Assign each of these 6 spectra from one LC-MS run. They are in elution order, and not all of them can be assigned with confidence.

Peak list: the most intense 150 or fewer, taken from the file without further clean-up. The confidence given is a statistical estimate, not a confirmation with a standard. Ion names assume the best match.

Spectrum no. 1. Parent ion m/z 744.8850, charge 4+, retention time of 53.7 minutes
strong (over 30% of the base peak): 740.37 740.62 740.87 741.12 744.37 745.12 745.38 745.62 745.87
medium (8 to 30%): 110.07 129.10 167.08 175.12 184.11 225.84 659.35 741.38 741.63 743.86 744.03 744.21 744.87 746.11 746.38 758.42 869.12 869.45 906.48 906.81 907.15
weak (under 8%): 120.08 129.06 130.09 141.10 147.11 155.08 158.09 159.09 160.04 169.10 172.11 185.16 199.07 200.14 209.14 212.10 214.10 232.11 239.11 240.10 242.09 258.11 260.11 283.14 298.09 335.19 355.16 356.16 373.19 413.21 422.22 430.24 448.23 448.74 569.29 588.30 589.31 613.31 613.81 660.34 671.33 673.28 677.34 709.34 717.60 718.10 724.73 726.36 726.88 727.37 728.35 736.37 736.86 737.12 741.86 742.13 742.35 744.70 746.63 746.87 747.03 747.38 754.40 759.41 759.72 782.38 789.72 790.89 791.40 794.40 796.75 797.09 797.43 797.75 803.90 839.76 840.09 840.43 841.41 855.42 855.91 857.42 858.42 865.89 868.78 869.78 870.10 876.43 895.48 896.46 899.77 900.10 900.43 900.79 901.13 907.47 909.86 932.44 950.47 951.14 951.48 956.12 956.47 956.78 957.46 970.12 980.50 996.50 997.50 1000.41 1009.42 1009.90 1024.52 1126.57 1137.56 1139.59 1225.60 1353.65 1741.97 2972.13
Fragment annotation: y1 +R (175.12) | y4 +PAS (430.24) | y6 +SA (588.30) | y7 +A (659.35) | y8 +V (758.42) | y9 +H (895.48) | y9++ (448.23) | y10 +T (996.50) | y12 +TQ (1225.60) | y12++ (613.31) | y13++ +Q (677.34) | y14++ +V (726.88) | y15++ +Q (790.89) | y16++ +E (855.42) | y22+++ (796.75) | y23+++ +E (839.76) | y24+++ +S (868.78) | y25+++ +L (906.48) | b2 +QM (260.11) | b3 +L (373.19) | b19+++ (740.37) | y1-NH3 (158.09) | y4-NH3 (413.21) | y15-NH3++ (782.38) | b2-H2O (242.09) | b3-NH3 (356.16) | b7-NH3 (841.41) | b10-NH3 (1137.56) | b10-NH3++ (569.29) | b14-NH3++ (803.90) | a2 (232.11) | prec-NH3++++ (740.62) | internal AP-CO (141.10) | internal AP (169.10) | internal TH (239.11) | internal EQ-H2O (240.10) | internal EQ (258.11) | imm H (110.07) | y6 isotope (589.31) | y12++ isotope (613.81) | y7 isotope (660.34) | prec-NH3++++ isotope (740.87) | prec-NH3++++ 2nd isotope (741.12) | y15++ isotope (791.40) | y22+++ isotope (797.09) | y22+++ 2nd isotope (797.43) | y22+++ 3rd isotope (797.75) | y23+++ isotope (840.09) | y23+++ 2nd isotope (840.43) | y24+++ isotope (869.12) | y24+++ 2nd isotope (869.45) | y24+++ 3rd isotope (869.78) | y10 isotope (997.50)
Possible sequences:
1. QMLSEIRPQAIEQVQTQTHVASAPASR, probability 0.90
Mods: none
Chemical formula: C125H210N40O42S
Monoisotopic mass: 2975.5247 Da
Error: -4.6 ppm
Cleavages seen: 16 of 26
Protein's organism: Homo sapiens

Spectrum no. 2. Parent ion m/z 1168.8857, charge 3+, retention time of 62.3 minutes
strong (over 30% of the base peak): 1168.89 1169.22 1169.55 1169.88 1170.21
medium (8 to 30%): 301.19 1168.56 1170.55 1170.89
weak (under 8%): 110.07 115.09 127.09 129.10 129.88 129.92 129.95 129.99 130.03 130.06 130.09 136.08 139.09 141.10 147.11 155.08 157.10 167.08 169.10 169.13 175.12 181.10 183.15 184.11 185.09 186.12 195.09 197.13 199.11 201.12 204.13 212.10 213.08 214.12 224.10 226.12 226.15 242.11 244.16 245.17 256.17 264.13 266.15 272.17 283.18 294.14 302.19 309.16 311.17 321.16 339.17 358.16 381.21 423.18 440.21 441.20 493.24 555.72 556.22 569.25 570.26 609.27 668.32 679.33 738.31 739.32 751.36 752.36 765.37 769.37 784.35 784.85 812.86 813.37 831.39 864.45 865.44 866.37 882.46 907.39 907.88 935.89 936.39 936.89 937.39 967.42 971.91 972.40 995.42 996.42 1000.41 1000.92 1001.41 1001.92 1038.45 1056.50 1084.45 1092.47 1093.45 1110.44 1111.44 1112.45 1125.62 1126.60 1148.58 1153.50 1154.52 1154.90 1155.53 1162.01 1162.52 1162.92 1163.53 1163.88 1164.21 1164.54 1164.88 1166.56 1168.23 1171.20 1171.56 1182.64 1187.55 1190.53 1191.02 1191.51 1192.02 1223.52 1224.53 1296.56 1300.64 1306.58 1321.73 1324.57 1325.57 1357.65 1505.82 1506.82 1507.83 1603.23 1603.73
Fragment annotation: y1 +K (147.11) | y2 +P (244.16) | y10 (1125.62) | y12 +PV (1321.73) | y14 +PS (1505.82) | b2 +GH (195.09) | b5 +REE (609.27) | b6 +E (738.31) | b7 +Q (866.37) | b8 +E (995.42) | b9 +D (1110.44) | b9++ (555.72) | b10 +L (1223.52) | b11 +T (1324.57) | b13++ +K(+57.02)D (812.86) | b15++ +MD (935.89) | b16++ +E (1000.41) | b20++ (1190.53) | y1-H2O (129.10) | y1-NH3 (130.09) | y2-H2O (226.15) | a8 (967.42) | prec+++ (1168.89) | internal VPN (311.17) | internal EDL (358.16) | internal PSPV (381.21) | internal PNVE (440.21) | internal PNVEE (569.25) | internal PNVEEV (668.32) | imm H (110.07) | y2 isotope (245.17) | b9++ isotope (556.22) | internal PNVEE isotope (570.26) | b6 isotope (739.32) | b13++ isotope (813.37) | b15++ isotope (936.39) | b15++ 2nd isotope (936.89) | b15++ 3rd isotope (937.39) | b8 isotope (996.42) | b16++ isotope (1000.92) | b16++ 2nd isotope (1001.41) | b16++ 3rd isotope (1001.92) | b9 isotope (1111.44) | prec+++ isotope (1169.22) | prec+++ 2nd isotope (1169.55) | prec+++ 3rd isotope (1169.88) | b20++ isotope (1191.02) | b20++ 2nd isotope (1191.51) | b20++ 3rd isotope (1192.02) | b10 isotope (1224.53) | b11 isotope (1325.57) | y14 isotope (1506.82) | y14 2nd isotope (1507.83)
Possible sequences:
1. GHREEEQEDLTK(+57.02)DMDEPSPVPNVEEVTLPK, probability 0.40
2. GHREEEQEDLTKDM(+57.02)DEPSPVPNVEEVTLPK, probability 0.15
3. GHREEEQEDLTKD(+57.02)MDEPSPVPNVEEVTLPK, probability 0.10
4. GHREEEQEDLTKDMD(+57.02)EPSPVPNVEEVTLPK, probability 0.05
5. other, probability 0.30
Same sequence; the site is what is uncertain.

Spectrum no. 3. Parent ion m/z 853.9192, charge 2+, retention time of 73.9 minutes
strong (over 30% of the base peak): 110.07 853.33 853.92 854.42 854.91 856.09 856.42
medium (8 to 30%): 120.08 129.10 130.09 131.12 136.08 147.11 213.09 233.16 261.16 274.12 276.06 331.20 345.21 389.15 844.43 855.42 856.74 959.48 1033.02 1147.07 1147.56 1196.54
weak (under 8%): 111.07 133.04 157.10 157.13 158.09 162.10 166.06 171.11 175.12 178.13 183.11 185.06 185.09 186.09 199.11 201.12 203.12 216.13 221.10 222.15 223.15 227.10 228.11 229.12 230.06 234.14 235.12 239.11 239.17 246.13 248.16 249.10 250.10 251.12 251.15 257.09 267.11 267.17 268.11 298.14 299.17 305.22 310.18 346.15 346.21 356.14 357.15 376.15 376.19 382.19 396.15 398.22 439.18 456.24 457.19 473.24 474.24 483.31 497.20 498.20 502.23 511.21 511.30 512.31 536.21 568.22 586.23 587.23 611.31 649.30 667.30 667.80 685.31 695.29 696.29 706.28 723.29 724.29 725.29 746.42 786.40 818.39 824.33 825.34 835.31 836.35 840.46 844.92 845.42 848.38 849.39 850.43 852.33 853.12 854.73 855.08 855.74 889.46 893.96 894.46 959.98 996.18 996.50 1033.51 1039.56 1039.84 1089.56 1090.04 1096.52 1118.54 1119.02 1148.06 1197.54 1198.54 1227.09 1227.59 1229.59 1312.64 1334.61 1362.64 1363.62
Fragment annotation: y1 +K (147.11) | y2 +T (248.16) | y3 +P (345.21) | y5 +HE (611.31) | y10 (1196.54) | y11++ +H (667.30) | b2 +IF (261.16) | b4 +IH (511.30) | b9 (1096.52) | b11 +HE (1362.64) | y1-H2O (129.10) | y1-NH3 (130.09) | y4-H2O (456.24) | a2 (233.16) | a4 (483.31) | prec++ (853.92) | internal PEE (356.14) | internal EHE (396.15) | internal FIH (398.22) | internal ETEH (497.20) | internal PEETE (586.23) | internal PEETEH (723.29) | imm H (110.07) | imm F (120.08) | imm H isotope (111.07) | y3 isotope (346.21) | internal PEE isotope (357.15) | b4 isotope (512.31) | internal PEETE isotope (587.23) | y11++ isotope (667.80) | prec++ isotope (854.42) | y10 isotope (1197.54) | y10 2nd isotope (1198.54)
Possible sequences:
1. IFIHPEETEHEPTK, probability 0.70
2. other, probability 0.30

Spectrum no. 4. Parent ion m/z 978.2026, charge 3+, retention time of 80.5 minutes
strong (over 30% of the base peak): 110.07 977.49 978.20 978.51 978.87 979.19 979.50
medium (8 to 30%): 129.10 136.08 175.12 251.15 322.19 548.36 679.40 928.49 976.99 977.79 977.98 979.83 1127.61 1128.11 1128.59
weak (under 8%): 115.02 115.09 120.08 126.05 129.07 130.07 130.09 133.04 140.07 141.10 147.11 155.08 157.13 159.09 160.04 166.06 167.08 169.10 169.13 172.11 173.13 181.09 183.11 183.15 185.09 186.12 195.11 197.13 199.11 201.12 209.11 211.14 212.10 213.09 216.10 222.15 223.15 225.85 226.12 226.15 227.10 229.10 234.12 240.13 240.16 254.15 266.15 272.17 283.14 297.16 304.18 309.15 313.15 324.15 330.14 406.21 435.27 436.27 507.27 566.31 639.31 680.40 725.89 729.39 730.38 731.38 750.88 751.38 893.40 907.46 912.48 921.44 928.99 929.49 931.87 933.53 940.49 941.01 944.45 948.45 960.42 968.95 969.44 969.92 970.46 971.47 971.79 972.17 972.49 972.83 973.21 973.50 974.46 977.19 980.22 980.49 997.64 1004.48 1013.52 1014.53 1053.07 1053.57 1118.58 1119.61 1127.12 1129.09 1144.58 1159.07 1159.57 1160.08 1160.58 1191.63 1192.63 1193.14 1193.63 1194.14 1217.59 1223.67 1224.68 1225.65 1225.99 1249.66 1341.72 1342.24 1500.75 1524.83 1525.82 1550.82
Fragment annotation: y1 +K (147.11) | y6 (730.38) | y8 +VD (944.45) | y10 +IS (1144.58) | y20++ (1127.61) | y22++ +LM (1249.66) | y24++ +AL (1341.72) | b2 +LH (251.15) | b3 +A (322.19) | b4 +L (435.27) | b5 +L (548.36) | b6 +M (679.40) | y1-H2O (129.10) | y1-NH3 (130.09) | y11-H2O (1225.65) | y20-H2O++ (1118.58) | b3-H2O (304.18) | a2 (223.15) | prec+++ (978.20) | internal PPE (324.15) | imm H (110.07) | b4 isotope (436.27) | b6 isotope (680.40) | y6 isotope (731.38) | y20++ isotope (1128.11)
Possible sequences:
1. LHALLMPPEPIIINHVISVDPN(+0.98)DQKK, probability 0.55
2. LHALLMPPEPIIINHVISVDPNDQ(+0.98)KK, probability 0.15
3. other, probability 0.30
Same sequence; the site is what is uncertain.

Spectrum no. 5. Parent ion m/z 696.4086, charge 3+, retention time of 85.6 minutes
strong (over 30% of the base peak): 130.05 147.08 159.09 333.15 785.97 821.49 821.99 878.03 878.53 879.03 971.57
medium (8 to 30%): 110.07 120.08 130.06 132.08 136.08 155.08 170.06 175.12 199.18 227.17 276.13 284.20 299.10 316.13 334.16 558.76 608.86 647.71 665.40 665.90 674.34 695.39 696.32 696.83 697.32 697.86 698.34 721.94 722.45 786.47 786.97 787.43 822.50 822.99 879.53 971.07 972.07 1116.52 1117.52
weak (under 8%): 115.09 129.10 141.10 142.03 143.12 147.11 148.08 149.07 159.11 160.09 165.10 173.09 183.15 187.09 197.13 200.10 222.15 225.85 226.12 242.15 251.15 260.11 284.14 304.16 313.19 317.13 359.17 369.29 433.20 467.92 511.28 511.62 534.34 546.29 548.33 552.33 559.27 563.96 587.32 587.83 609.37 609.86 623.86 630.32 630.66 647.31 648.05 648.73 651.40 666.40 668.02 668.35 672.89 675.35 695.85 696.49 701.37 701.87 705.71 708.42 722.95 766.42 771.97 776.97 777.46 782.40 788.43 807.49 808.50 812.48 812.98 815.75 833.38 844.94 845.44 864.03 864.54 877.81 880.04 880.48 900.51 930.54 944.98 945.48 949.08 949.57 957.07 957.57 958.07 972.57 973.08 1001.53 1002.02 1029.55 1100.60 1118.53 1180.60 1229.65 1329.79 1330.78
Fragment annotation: y1 +Q (147.08) | y2 +W (333.15) | b2 +LL (227.17) | b3 +G (284.20) | b5 +IH (534.34) | b11++ (608.86) | b12 +I (1329.79) | b12++ (665.40) | b13++ +I (721.94) | b14++ +Q (785.97) | b15++ +A (821.49) | b16++ +L (878.03) | b17++ +W (971.07) | y1-NH3 (130.05) | y2-NH3 (316.13) | b14-H2O++ (776.97) | b14-NH3++ (777.46) | b15-H2O++ (812.48) | a2 (199.18) | internal PV (197.13) | internal QA (200.10) | internal IQ (242.15) | internal IH (251.15) | internal IQA (313.19) | imm H (110.07) | imm W (159.09) | y1 isotope (148.08) | imm W isotope (160.09) | y2-NH3 isotope (317.13) | y2 isotope (334.16) | b11++ isotope (609.37) | b12++ isotope (665.90) | b12++ 2nd isotope (666.40) | b13++ isotope (722.45) | b13++ 2nd isotope (722.95) | b14++ isotope (786.47) | b14++ 2nd isotope (786.97) | b15-H2O++ isotope (812.98) | b15++ isotope (821.99) | b15++ 2nd isotope (822.50) | b15++ 3rd isotope (822.99) | b16++ isotope (878.53) | b16++ 2nd isotope (879.03) | b16++ 3rd isotope (879.53) | b17++ isotope (971.57) | b17++ 2nd isotope (972.07) | b17++ 3rd isotope (972.57)
Possible sequences:
1. LLGIHTQTRPVIIQALWQ, probability 0.99
Mods: none
Chemical formula: C97H159N27O24
Monoisotopic mass: 2086.2051 Da
Error: -0.6 ppm
Cleavages seen: 10 of 17
Protein's organism: Homo sapiens

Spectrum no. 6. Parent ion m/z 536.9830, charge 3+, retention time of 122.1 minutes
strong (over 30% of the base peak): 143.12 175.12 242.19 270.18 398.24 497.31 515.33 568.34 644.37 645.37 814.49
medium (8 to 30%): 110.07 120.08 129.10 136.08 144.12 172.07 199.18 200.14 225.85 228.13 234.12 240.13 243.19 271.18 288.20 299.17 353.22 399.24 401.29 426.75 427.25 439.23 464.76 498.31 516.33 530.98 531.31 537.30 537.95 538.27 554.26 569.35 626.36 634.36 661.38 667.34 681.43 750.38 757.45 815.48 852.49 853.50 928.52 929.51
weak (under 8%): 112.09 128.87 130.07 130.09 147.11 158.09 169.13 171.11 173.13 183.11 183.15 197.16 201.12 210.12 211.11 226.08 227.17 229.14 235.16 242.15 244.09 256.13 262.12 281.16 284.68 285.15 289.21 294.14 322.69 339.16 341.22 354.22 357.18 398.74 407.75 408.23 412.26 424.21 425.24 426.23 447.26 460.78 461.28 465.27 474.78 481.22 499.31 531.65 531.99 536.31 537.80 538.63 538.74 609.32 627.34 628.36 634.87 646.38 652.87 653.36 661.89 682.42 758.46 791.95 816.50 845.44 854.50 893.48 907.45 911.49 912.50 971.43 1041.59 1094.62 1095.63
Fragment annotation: y1 +R (175.12) | y2 +L (288.20) | y3 +I (401.29) | y4 +N (515.33) | y5 +E (644.37) | y5++ (322.69) | y6 +L (757.45) | y7++ +G (407.75) | y8 +N (928.52) | y8++ (464.76) | y12+++ (447.26) | b1 +(+57.02)-I (171.11) | b2 +V (270.18) | b3 +Q (398.24) | b4 +V (497.31) | b5 +A (568.34) | b6 +L (681.43) | b8 +NG (852.49) | b10 +LE (1094.62) | y1-NH3 (158.09) | y5-H2O (626.36) | y5-NH3 (627.34) | y8-NH3 (911.49) | y12-H2O++ (661.38) | a1 (143.12) | a2 (242.19) | prec-H2O+++ (530.98) | prec-NH3+++ (531.31) | internal NG (172.07) | internal IL-CO (199.18) | internal VQ-CO (200.14) | internal EN-H2O (226.08) | internal IL (227.17) | internal VQ (228.13) | internal EN (244.09) | internal LNG (285.15) | internal QVA (299.17) | internal NIL (341.22) | internal LEN (357.18) | imm R-NH3 (112.09) | a1 isotope (144.12) | internal VQ isotope (229.14) | a2 isotope (243.19) | y2 isotope (289.21) | b3 isotope (399.24) | y8++ isotope (465.27) | b4 isotope (498.31) | b4 2nd isotope (499.31) | y4 isotope (516.33) | prec-NH3+++ isotope (531.65) | b5 isotope (569.35) | y5 isotope (645.37) | y5 2nd isotope (646.38) | y12-H2O++ isotope (661.89) | y6 isotope (758.46) | b8 isotope (853.50) | b8 2nd isotope (854.50) | y8-NH3 isotope (912.50) | y8 isotope (929.51) | b10 isotope (1095.63)
Possible sequences:
1. (+57.02)-IVQVALNGLENILR, probability 0.90
Mods: carbamidomethylation on the N-terminus
Chemical formula: C71H125N21O21
Monoisotopic mass: 1607.9359 Da
Error: -5.4 ppm
Cleavages seen: 13 of 13

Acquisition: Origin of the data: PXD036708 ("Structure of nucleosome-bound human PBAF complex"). organism=Homo sapiens. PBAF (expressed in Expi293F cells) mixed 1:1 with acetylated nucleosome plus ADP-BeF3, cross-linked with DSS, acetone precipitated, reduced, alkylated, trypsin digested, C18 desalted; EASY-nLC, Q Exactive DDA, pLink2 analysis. The sample was digested using trypsin. Recorded with HCD fragmentation (instrument: Q Exactive).